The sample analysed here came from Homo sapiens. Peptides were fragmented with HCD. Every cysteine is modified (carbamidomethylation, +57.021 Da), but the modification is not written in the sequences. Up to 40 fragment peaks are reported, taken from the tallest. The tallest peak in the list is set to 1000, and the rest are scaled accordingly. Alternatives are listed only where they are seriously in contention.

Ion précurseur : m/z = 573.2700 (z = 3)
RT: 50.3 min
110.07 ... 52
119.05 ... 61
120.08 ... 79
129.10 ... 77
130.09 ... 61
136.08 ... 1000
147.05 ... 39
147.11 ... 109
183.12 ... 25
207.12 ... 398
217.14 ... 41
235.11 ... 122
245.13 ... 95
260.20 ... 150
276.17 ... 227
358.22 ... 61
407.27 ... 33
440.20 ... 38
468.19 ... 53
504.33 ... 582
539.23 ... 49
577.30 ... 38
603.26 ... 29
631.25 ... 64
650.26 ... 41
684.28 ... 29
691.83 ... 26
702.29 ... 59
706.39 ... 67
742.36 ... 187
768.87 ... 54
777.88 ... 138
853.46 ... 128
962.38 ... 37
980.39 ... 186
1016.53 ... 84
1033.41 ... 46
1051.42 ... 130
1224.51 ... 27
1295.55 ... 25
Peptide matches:
1. YATNDHYFSDPFLK (confidence 99%)
Modified residues: none; Chemical formula: C81H108N18O24; Calculated monoisotopic mass: 1716.7784 Da; Protein match: Serum paraoxonase/arylesterase 2 (PON2, Q15165); Observed mass: 1716.788 Da
Annotation:
imm(H): 110.07
imm(F): 120.08
y1-H2O: 129.10
y1-NH3: 130.09
imm(Y): 136.08
y1: 147.11
a2: 207.12
int(PF-CO): 217.14
b2: 235.11
int(PF): 245.13
y2: 260.20
int(PFL): 358.22
y3: 407.27
int(TNDH): 468.19
y4: 504.33
y9^2: 577.30
b6-H2O: 684.28
y11^2: 691.83
b6: 702.29
y6: 706.39
y12^2: 742.36
y13-H2O^2: 768.87
y13^2: 777.88
y7: 853.46
y8: 1016.53